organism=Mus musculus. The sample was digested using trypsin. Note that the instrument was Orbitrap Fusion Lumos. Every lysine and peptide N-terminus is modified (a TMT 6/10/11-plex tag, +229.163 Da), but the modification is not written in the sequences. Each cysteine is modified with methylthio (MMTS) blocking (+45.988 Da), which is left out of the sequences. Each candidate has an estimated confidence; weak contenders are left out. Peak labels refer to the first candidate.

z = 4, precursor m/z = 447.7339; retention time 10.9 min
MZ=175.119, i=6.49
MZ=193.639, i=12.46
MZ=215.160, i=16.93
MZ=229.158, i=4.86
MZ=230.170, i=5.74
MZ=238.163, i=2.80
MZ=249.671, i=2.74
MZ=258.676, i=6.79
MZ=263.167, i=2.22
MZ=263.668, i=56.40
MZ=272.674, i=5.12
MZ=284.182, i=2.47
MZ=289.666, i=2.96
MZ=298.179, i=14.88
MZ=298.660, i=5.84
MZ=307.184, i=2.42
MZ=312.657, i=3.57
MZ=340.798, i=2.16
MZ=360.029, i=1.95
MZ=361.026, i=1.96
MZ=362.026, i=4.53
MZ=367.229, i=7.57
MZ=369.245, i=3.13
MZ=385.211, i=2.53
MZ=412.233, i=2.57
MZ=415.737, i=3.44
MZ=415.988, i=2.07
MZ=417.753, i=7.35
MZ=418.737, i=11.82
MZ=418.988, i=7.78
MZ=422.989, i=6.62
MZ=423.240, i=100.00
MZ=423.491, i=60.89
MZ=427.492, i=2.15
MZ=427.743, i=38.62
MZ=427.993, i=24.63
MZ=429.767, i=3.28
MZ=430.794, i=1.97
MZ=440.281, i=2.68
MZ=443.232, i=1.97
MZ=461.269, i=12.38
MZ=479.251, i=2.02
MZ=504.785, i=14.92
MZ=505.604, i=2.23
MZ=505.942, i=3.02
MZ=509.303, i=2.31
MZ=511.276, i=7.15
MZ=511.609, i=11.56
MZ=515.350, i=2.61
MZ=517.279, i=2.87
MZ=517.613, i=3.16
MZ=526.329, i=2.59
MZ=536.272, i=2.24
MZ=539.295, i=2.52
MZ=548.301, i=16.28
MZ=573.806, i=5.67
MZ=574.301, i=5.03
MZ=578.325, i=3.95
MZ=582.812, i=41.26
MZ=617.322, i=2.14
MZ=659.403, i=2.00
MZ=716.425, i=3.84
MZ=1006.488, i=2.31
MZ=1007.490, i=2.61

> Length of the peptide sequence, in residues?
Length: 13 residues.

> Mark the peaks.
mz,ion
175.119,y1 +R
367.229,y5++
417.753,y6++ +T
461.269,y7++ +S
504.785,y8++ +S
548.301,y9++ +S
193.639,b1++ +R
229.158,b2++ +A
272.674,b3++ +S
515.350,y2-NH3
659.403,y4-NH3
716.425,y5-NH3
539.295,y9-H2O++
440.281,b2-NH3
526.329,b3-H2O
263.668,b3-H2O++
443.232,p-H2O++++
230.170,cleaved tag

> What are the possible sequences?
RASCSSSTGGSKR
Reliability: fairly high, 90%

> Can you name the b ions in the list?
b1, b2 and b3.